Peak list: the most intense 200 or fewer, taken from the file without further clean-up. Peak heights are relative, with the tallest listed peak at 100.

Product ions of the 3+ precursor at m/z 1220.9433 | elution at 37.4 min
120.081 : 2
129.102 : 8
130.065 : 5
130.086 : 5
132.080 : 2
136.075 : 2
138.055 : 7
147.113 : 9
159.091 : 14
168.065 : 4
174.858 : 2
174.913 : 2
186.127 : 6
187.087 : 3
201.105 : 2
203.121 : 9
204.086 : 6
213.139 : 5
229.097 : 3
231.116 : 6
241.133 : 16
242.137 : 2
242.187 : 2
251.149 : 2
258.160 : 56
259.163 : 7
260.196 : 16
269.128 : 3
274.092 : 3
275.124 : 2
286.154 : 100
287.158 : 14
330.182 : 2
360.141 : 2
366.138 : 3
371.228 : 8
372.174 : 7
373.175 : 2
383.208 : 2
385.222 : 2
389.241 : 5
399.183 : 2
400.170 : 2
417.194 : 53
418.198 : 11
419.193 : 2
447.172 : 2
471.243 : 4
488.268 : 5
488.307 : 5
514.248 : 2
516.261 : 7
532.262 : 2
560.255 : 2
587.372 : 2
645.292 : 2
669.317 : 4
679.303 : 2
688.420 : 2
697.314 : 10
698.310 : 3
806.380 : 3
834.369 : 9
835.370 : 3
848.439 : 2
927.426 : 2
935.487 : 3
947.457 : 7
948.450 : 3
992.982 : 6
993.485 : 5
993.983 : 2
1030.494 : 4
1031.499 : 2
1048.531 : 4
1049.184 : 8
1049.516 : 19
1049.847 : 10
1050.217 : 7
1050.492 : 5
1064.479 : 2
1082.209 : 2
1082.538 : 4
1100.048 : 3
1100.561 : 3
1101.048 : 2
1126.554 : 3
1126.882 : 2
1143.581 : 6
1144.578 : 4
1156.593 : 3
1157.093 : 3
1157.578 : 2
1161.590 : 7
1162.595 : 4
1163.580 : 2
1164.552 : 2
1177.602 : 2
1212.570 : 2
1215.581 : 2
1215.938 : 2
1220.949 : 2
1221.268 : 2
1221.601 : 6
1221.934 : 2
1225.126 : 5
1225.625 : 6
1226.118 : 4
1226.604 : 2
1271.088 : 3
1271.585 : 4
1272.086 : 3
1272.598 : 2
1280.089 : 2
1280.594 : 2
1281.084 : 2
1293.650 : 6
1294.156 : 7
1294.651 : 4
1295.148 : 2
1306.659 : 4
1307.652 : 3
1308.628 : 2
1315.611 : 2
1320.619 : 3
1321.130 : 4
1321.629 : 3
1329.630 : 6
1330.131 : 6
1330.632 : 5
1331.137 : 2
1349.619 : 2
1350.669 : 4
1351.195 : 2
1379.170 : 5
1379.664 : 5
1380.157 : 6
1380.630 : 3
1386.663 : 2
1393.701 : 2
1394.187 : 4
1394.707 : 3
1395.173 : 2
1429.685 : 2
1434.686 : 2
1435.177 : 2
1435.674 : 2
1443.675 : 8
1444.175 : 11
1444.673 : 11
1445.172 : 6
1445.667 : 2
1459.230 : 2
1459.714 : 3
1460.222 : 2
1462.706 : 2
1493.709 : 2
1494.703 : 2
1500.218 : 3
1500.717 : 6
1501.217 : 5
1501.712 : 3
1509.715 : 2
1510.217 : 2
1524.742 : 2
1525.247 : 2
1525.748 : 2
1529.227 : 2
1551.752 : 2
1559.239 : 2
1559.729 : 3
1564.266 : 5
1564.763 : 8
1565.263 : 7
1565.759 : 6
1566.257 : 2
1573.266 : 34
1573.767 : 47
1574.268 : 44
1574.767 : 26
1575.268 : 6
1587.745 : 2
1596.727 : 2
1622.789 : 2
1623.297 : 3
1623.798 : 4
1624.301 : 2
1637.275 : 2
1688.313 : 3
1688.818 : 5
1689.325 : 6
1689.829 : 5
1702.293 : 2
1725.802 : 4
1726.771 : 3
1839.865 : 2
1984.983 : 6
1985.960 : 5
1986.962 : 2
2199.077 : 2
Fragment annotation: 286.15 -> b2, 258.16 -> a2, 417.19 -> b3, 1573.77 -> y26^2 iso1, 1574.27 -> y26^2 iso2, 1573.27 -> y26^2, 1574.77 -> y26^2 iso3, 1049.52 -> y17^2, 260.20 -> y2, 159.09 -> W immonium, 287.16 -> b2 iso1, 418.20 -> b3 iso1, 697.31 -> int. PMMSLH, 147.11 -> y1, 203.12 -> int. VM-CO, 129.10 -> y1-H2O, 371.23 -> y3-H2O, 1564.76 -> y26-H2O^2 iso1, 1294.16 -> y21^2 iso1, 516.26 -> b4, 1565.26 -> y26-H2O^2 iso2, 372.17 -> int. EEL, 259.16 -> a2 iso1, 1984.98 -> y16, 1225.63 -> y20^2 iso1, 1689.33 -> y28^2 iso2, 992.98 -> y16^2, 1565.76 -> y26-H2O^2 iso3, 231.12 -> int. VM, 1293.65 -> y21^2, 993.49 -> y16^2 iso1, 1688.82 -> y28^2 iso1, 130.09 -> y1-NH3, 1225.13 -> y20^2, 488.31 -> y4, 1564.27 -> y26-H2O^2, 488.27 -> a4, 389.24 -> y3, 1689.83 -> y28^2 iso3, 1294.65 -> y21^2 iso2, 1226.12 -> y20^2 iso2, 1306.66 -> y11, 1082.54 -> y27^3 iso1, 1623.80 -> y27^2 iso2, 229.10 -> int. PM, 1307.65 -> y11 iso1, 1100.05 -> y18^2, 1157.09 -> y19^2 iso1, 1623.30 -> y27^2 iso1, 1156.59 -> y19^2, 1321.63 -> a11, 935.49 -> y8, 1688.31 -> y28^2, 1529.23 -> b25-NH3^2, 1177.60 -> y10, 447.17 -> int. PMMS, 1524.74 -> y25^2, 330.18 -> int. VMV, 136.08 -> Y immonium, 993.98 -> y16^2 iso2, 360.14 -> int. PMM, 1393.70 -> y23^2, 1082.21 -> y27^3, 275.12 -> int. HH, 1624.30 -> y27^2 iso3, 1349.62 -> b11, 1622.79 -> y27^2, 688.42 -> y6, 1212.57 -> b10, 1525.25 -> y25^2 iso1, 1459.23 -> y24^2, 560.26 -> int. PMMSL, 120.08 -> F immonium, 2199.08 -> y18, 242.19 -> y2-H2O, 1462.71 -> b12, 587.37 -> y5, 399.18 -> b3-H2O, 848.44 -> y7, 1525.75 -> y25^2 iso2, 1295.15 -> y21^2 iso3, 201.11 -> int. PM-CO, 251.15 -> int. LH, 373.18 -> int. EEL iso1
Putative peptide: WVMVPMMSLHHLTIPYFRDEELSC(cam)TVVELK (0.99)
Formula: C166H258N40O45S4
Theoretical neutral mass: 3659.8013 Da
Precursor mass error: +1.9 ppm
Share of listed intensity explained: 64%
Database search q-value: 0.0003
Species: Homo sapiens
Order not shown by the fragments: W1-V2, S8-L9, P15-D19, E21-L22

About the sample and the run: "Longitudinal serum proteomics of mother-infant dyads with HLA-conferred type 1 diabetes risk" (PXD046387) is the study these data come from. Sample origin: Homo sapiens. Recorded for this sample: material: serum; clinical group: HLA-conferred type 1 diabetes risk. Proteins were digested with trypsin. The instrument was Q Exactive HF, and the fragmentation method was HCD.